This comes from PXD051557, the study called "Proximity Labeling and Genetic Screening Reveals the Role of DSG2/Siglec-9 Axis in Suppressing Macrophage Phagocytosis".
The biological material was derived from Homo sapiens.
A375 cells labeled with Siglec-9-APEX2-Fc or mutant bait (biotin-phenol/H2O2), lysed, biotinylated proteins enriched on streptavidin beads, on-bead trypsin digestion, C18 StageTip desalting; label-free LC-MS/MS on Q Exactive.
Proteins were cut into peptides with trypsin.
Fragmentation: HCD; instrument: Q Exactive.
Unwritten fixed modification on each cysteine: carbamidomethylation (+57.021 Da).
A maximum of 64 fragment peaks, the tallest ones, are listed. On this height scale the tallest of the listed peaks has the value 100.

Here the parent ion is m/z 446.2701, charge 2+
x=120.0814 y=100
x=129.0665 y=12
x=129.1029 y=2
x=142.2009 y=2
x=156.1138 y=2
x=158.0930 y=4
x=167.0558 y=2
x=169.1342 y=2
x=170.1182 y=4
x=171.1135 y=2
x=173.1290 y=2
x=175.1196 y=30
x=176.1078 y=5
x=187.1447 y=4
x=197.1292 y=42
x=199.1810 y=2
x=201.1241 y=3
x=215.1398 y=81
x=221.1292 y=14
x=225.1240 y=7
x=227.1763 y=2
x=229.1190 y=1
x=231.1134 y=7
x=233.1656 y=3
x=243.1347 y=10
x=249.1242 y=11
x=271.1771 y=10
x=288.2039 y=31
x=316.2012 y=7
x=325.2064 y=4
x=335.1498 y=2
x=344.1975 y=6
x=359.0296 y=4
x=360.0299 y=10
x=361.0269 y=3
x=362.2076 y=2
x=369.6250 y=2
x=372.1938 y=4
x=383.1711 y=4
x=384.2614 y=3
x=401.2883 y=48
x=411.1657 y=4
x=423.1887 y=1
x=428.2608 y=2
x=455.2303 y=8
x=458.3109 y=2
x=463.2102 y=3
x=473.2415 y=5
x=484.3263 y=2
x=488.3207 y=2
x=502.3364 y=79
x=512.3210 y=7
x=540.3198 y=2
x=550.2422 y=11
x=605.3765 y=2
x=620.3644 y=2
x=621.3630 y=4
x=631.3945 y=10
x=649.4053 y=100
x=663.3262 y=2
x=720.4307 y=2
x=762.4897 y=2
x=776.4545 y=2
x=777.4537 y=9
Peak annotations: F immonium 120.0814; y5 649.4053; a2 215.1398; y4 502.3364; y3 401.2883; y2 288.2039; y1 175.1196; int(FT-CO) 221.1292; int(FT) 249.1242; y2-NH3 271.1771; y5-H2O 631.3945; b2 243.1347; y5-H2O^2 316.2012; int(FT-H2O) 231.1134; b2-H2O 225.1240; b4-H2O 473.2415; y1-NH3 158.0930; y5^2 325.2064; b3-H2O 372.1938; y3-NH3 384.2614; y4-H2O 484.3263; a3 362.2076; int(LL) 227.1763; int(LL-CO) 199.1810; y6 762.4897
Proposed sequence: ELFTLLR (0.65); or ELTFLLR (0.10); or something else (0.25)